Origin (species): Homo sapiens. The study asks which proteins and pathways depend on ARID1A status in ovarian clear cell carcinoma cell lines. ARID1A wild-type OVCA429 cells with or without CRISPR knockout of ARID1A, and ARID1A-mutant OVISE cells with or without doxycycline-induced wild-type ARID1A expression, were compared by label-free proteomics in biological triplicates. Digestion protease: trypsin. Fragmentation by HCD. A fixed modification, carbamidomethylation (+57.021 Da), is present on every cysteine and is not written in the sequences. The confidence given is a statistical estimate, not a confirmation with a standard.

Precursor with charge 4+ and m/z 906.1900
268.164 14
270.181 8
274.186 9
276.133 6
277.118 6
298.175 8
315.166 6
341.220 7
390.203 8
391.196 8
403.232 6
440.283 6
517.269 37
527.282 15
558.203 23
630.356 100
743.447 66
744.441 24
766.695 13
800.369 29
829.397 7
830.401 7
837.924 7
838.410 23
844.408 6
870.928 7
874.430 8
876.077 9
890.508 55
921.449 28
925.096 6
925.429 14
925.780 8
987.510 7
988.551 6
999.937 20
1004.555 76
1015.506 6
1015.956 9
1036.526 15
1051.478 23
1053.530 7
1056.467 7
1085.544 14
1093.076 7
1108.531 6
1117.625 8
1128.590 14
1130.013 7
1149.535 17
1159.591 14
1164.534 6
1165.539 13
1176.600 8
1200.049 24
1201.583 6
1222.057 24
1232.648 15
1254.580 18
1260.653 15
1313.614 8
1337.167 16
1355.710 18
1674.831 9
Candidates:
1. [Acetyl]-M[Oxidation]TIAGTTDTPTDVTHHPIPSEEDINFILNEVR (0.90)
Modified residues: acetylation on the N-terminus and oxidation on M1
Calculated monoisotopic mass: 3620.7305 Da
Matched intensity: 43%
From protein: Glycerol-3-phosphate dehydrogenase, mitochondrial (GPD2, P43304)
Taxon: Homo sapiens
Measured neutral mass: 3620.731 Da
Order taken from the database: M1-I18, P19-E22, V31-R32
Identified fragments:
274.186 y2
298.175 internal-IPS
341.220 internal-ILN
403.232 y3
517.269 y4
558.203 internal-PSEED
630.356 y5
743.447 y6
829.397 y14-NH3²⁺
837.924 y14²⁺
890.508 y7
987.510 y8-NH3
1004.555 y8
1117.625 y9
1232.648 y10
1674.831 y14